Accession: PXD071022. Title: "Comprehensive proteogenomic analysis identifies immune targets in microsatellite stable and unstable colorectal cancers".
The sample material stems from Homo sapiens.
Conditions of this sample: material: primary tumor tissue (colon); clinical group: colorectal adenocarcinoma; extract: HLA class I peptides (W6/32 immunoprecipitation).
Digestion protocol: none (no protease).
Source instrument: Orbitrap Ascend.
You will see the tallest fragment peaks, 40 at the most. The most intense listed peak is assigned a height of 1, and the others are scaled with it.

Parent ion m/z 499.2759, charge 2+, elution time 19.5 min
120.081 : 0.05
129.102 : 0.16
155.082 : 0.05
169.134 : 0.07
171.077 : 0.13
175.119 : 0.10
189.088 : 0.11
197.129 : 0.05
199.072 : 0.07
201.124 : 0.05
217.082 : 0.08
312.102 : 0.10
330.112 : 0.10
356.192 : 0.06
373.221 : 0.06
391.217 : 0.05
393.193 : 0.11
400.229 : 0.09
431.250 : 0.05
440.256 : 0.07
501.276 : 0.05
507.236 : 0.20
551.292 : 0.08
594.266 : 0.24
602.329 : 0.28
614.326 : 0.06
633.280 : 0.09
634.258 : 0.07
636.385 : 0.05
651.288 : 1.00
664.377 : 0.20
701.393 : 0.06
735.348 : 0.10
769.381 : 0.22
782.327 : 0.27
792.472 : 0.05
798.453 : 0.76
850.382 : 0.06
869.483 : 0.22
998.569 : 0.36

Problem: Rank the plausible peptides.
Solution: GAAPVTQPTR
Certainty: 0.99

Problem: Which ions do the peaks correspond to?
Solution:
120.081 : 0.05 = n/a
129.102 : 0.16 = n/a
155.082 : 0.05 = n/a
169.134 : 0.07 = n/a
171.077 : 0.13 = n/a
175.119 : 0.10 = y1
189.088 : 0.11 = n/a
197.129 : 0.05 = n/a
199.072 : 0.07 = n/a
201.124 : 0.05 = n/a
217.082 : 0.08 = n/a
312.102 : 0.10 = n/a
330.112 : 0.10 = n/a
356.192 : 0.06 = y3-NH3
373.221 : 0.06 = y3
391.217 : 0.05 = y7-NH3 2+
393.193 : 0.11 = n/a
400.229 : 0.09 = n/a
431.250 : 0.05 = n/a
440.256 : 0.07 = n/a
501.276 : 0.05 = y4
507.236 : 0.20 = n/a
551.292 : 0.08 = n/a
594.266 : 0.24 = n/a
602.329 : 0.28 = y5
614.326 : 0.06 = n/a
633.280 : 0.09 = n/a
634.258 : 0.07 = n/a
636.385 : 0.05 = n/a
651.288 : 1.00 = n/a
664.377 : 0.20 = n/a
701.393 : 0.06 = y6
735.348 : 0.10 = n/a
769.381 : 0.22 = n/a
782.327 : 0.27 = n/a
792.472 : 0.05 = n/a
798.453 : 0.76 = y7
850.382 : 0.06 = n/a
869.483 : 0.22 = y8
998.569 : 0.36 = n/a
Looks chimeric with: ESMGSNSMR (2+), giving b2 217.082, y3 393.193, y4 507.236, y5 594.266, y6 651.288, y7 782.327